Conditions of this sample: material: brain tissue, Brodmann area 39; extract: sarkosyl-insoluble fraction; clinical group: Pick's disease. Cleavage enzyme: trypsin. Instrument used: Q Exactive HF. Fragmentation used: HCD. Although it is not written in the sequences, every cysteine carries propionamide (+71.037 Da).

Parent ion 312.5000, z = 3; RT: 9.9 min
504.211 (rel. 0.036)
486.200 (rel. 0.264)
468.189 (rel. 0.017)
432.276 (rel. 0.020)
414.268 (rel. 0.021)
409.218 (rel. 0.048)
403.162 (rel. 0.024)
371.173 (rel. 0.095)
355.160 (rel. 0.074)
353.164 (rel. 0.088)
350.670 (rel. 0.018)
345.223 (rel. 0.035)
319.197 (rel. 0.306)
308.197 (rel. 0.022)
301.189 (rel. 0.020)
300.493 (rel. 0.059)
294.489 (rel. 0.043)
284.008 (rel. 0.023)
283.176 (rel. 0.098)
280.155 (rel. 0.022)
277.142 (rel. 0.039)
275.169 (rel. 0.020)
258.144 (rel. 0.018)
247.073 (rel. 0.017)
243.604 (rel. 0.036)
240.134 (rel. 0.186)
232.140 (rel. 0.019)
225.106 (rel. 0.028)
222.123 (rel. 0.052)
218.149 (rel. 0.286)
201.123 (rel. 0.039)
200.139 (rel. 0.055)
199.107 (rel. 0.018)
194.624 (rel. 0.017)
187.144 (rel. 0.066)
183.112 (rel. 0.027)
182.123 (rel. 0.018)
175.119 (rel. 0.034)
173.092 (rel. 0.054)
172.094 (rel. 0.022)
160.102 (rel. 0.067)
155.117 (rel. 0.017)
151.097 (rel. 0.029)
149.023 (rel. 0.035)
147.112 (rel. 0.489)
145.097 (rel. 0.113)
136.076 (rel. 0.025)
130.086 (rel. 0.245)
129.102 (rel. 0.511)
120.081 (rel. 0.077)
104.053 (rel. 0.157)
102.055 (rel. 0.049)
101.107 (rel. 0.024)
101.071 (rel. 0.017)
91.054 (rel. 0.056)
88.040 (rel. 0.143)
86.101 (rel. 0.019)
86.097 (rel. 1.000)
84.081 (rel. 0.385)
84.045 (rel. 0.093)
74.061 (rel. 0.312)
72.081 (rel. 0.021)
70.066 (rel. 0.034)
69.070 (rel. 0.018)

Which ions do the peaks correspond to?
147.112 = y(1)+ | 74.061 = y(1)++ | 218.149 = y(2)+ | 319.197 = y(3)+ | 160.102 = y(3)++ | 432.276 = y(4)+ | 258.144 = b(2)+ | 504.211 = b(4)+ | 129.102 = y(1)-H2O+ | 130.086 = y(1)-NH3+ | 200.139 = y(2)-H2O+ | 201.123 = y(2)-NH3+ | 301.189 = y(3)-H2O+ | 151.097 = y(3)-H2O++ | 414.268 = y(4)-H2O+ | 240.134 = b(2)-H2O+ | 371.173 = b(3)-H2O+ | 486.200 = b(4)-H2O+ | 243.604 = b(4)-H2O++ | 350.670 = b(6)-H2O++ | 102.055 = a(1)+ | 145.097 = int(TA-CO) | 173.092 = int(TA) | 247.073 = int(MD) | 84.045 = Imm-E-H2O | 84.081 = Imm-K-NH3 | 86.097 = Imm-L/I | 88.040 = Imm-D | 101.107 = Imm-K | 104.053 = Imm-M

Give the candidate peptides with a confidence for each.
EKMDLTAK
Posterior probability: 99%
Also possible: none

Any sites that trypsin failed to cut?
1, on the C-terminal side of K2.

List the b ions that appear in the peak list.
b2 and b4.

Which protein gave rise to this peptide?
Malate dehydrogenase, cytoplasmic (MDH1, P40925), residues 311 to 318.

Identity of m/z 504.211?
m/z: 504.211 | Ion: b(4)+ | Description: the first 4 residues (EKMD), charge 1+